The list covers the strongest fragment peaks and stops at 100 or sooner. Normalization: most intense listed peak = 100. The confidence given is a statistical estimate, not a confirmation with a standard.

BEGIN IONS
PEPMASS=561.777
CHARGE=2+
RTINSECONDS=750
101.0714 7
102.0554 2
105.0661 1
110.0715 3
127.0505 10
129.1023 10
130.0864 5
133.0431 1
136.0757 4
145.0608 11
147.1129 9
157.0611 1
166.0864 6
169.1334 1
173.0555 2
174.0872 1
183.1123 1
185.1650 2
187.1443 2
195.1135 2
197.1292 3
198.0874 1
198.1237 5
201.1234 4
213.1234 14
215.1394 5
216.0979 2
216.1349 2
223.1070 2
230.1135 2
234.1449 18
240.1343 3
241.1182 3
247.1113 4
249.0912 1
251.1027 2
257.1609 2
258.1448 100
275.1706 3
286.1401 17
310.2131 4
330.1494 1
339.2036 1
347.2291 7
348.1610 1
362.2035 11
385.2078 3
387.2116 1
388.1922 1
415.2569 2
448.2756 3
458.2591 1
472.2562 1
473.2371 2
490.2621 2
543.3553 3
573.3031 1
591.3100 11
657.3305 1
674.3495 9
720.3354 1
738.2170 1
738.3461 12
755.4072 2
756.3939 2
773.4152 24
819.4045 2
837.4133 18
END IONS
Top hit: (+57.02)-DIVM(+15.99)TQSQK
Confidence: 80%
Alternatives: D(+57.02)IVM(+15.99)TQSQK (prob. 10%)
The peaks do not settle the modification site.
Peak labels (best match): 147.1129 y1, 275.1706 y2, 362.2035 y3, 490.2621 y4, 591.3100 y5, 738.3461 y6, 837.4133 y7, 173.0555 b1, 286.1401 b2, 385.2078 b3, 129.1023 y1-18, 130.0864 y1-17, 257.1609 y2-18, 472.2562 y4-18, 473.2371 y4-17, 573.3031 y5-18, 674.3495 y6-64, 720.3354 y6-18, 773.4152 y7-64, 819.4045 y7-18, 145.0608 a1, 258.1448 a2, 198.0874 int. QS-18, 216.0979 int. QS, 230.1135 int. TQ, 247.1113 int. VM(+15.99), 249.0912 int. M(+15.99)T, 330.1494 int. VM(+15.99)T-18, 348.1610 int. VM(+15.99)T, 101.0714 imm(Q)

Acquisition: Protease: trypsin. These are HCD spectra acquired on Q Exactive HF.